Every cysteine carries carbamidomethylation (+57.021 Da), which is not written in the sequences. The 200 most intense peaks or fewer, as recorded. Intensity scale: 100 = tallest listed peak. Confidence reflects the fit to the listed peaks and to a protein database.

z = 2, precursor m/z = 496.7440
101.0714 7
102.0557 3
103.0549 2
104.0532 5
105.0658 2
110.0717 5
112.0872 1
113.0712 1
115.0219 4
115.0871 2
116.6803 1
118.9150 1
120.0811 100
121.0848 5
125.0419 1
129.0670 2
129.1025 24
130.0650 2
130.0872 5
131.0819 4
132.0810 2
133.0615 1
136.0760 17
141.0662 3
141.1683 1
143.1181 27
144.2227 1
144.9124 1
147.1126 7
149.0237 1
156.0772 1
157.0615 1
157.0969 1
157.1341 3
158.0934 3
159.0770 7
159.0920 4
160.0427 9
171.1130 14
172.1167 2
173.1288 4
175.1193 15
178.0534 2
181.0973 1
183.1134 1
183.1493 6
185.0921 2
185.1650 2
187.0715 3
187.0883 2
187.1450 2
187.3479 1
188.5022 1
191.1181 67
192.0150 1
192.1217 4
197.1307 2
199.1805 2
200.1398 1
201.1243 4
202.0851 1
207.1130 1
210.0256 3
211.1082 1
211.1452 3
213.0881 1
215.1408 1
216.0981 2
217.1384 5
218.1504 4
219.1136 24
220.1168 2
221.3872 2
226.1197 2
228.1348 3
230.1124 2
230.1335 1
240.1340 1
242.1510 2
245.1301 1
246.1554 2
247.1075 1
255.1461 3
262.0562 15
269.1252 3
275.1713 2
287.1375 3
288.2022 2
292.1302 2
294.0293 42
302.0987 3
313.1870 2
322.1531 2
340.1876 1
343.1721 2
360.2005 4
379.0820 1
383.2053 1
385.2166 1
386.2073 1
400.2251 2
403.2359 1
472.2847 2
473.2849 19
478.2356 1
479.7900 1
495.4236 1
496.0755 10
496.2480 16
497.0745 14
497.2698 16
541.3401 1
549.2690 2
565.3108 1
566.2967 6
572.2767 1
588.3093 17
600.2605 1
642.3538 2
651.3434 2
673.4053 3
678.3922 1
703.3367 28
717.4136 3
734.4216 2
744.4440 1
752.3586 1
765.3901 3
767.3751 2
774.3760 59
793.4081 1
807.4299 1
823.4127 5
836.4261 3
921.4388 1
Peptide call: AFADDLNAR (near certain)
Modified residues: none
Elemental formula: C42H65N13O15
Precursor mass error: +1.1 ppm
Intensity explained: 47%
Precursor neutral mass: 991.473 Da
Order not fixed by the main ion series: none
Fragment assignments:
immonium R-17	112.0872
immonium F	120.0811
immonium F isotope	121.0848
y1-17	158.0934
int(AD-28)	159.0770
y1	175.1193
int(AD)	187.0715
a2	191.1181
a2 isotope	192.1217
int(LN-28)	200.1398
b2	219.1136
b2 isotope	220.1168
int(LN)	228.1348
y2	246.1554
int(ADD)	302.0987
y3-17	343.1721
y3	360.2005
y4	473.2849
y5	588.3093
y6	703.3367
y7	774.3760
y8	921.4388

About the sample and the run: The sample was digested using trypsin. The mass spectrometer used for acquisition was Orbitrap Fusion. Multiply charged fragments may be listed at their singly charged m/z, since the data were charge-deconvoluted.